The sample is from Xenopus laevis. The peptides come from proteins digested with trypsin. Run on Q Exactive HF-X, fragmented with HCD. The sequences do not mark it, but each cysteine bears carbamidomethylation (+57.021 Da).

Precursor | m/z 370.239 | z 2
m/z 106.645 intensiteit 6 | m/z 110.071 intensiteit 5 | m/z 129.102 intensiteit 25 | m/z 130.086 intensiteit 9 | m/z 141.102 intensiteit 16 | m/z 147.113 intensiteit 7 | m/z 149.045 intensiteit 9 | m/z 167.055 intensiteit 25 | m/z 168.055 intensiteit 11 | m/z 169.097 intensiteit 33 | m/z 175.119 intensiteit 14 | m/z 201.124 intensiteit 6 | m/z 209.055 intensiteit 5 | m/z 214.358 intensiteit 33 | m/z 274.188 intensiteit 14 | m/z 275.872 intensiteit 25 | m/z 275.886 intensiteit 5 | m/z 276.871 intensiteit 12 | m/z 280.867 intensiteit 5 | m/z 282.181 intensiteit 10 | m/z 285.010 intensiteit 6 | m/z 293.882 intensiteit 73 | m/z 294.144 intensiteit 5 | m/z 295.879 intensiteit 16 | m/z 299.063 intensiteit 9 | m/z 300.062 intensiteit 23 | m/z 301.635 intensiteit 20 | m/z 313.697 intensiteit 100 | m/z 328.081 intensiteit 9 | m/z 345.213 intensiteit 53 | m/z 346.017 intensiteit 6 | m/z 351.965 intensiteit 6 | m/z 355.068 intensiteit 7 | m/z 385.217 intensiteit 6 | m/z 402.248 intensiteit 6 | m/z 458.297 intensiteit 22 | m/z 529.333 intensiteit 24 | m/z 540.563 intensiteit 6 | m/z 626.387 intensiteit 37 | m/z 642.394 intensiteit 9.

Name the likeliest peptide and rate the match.
IPALPTK
Reliability: high, 99%

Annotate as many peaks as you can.
mz,ion
147.113,y_1
345.213,y_3
458.297,y_4
529.333,y_5
626.387,y_6
313.697,y_6++
282.181,b_3
129.102,y_1-H2O
130.086,y_1-NH3

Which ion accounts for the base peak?
It is y_6++ at m/z 313.697: the last 6 residues (PALPTK), charge 2+.

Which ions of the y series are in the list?
y1, y3, y4, y5 and y6.